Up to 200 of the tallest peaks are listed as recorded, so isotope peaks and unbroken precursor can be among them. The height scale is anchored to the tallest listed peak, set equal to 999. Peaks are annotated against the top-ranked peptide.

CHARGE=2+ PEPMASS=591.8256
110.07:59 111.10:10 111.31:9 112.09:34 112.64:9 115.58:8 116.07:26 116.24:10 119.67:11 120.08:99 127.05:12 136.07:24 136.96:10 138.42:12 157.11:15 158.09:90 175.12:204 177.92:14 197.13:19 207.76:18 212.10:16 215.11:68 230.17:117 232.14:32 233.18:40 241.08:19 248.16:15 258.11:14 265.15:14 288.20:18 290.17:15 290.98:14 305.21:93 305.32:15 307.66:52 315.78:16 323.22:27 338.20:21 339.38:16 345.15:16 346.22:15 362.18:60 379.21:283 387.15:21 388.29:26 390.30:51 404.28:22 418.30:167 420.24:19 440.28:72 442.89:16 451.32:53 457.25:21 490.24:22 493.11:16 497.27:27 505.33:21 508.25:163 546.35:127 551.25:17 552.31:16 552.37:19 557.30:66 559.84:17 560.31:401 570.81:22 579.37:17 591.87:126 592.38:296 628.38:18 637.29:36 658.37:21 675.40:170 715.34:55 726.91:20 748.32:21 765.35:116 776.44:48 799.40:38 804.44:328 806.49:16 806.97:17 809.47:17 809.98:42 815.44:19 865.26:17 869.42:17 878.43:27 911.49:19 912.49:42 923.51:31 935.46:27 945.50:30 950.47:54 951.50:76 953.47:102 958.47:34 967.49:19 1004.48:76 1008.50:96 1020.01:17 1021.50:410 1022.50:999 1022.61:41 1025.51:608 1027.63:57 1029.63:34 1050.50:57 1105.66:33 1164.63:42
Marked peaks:
immonium R-NH3: 112.09
immonium F: 120.08
y1-H2O+: 157.11
y1-NH3+: 158.09
y1+: 175.12
y2-NH3+: 215.11
y2+: 232.14
cleaved tag: 305.21
y3-NH3+: 362.18
y3+: 379.21
int(QEE): 387.15
a1+: 390.30
b1+: 418.30
y4-H2O+: 490.24
y4+: 508.25
b2+: 546.35
y5+: 637.29
b3-NH3+: 658.37
b3+: 675.40
y6-NH3+: 748.32
y6+: 765.35
a4+: 776.44
b4+: 804.44
Sequences that fit:
- [TMTpro]-LQEEFGR (0.99)
Modified residues: a TMTpro tag on the N-terminus
Formula: C46[13C]7H84N12[15N]2O16
Error: +0.1 ppm
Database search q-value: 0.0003
Protein: Coiled-coil domain-containing protein 141 (Ccdc141, E9Q8Q6)
Precursor neutral mass: 1181.637 Da
Residues the ladder does not order: none

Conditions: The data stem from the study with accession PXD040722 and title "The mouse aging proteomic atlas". The sample was sourced from Mus musculus. Sample details: strain: C57BL/6J; genotype: wild type; mixed in run: ages 6, 15, 24 and 30 months. Protease: trypsin. The spectra were recorded on Orbitrap Fusion Lumos.